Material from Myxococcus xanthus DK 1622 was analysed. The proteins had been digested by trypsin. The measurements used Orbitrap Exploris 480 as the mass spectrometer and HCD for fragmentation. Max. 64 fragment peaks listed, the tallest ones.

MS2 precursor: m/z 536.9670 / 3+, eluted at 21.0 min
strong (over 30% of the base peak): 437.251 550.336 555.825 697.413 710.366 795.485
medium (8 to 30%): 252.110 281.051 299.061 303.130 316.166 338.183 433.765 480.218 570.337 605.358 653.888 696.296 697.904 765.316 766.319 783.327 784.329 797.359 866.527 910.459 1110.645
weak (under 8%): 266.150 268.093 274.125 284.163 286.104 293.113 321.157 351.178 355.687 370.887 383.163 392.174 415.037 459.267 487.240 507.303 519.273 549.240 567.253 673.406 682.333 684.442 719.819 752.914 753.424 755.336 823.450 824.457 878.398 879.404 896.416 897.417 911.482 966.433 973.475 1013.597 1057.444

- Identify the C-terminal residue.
  It is arginine (R).

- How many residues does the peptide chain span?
  Its length is 15 residues.

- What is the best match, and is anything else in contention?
  SQSPVPFAPKPGQIR
Est. probability: 0.99

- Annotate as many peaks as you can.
  internal SPV-18 266.150
internal SPV 284.163
b3-17 286.104
b3 303.130
internal PFA 316.166
y8^2+ 433.765
y9^2+ 507.303
y10^2+ 555.825
y5 570.337
y11^2+ 605.358
y12^2+ 653.888
y14-17^2+ 752.914
y7 795.485
y8 866.527
y9 1013.597
y10 1110.645

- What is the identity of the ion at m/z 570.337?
  The peak at m/z 570.337 is assigned to y5, which represents the last 5 residues (PGQIR), charge 1+.

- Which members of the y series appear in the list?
  y5, y7, y8, y9, y10, y11 and y12.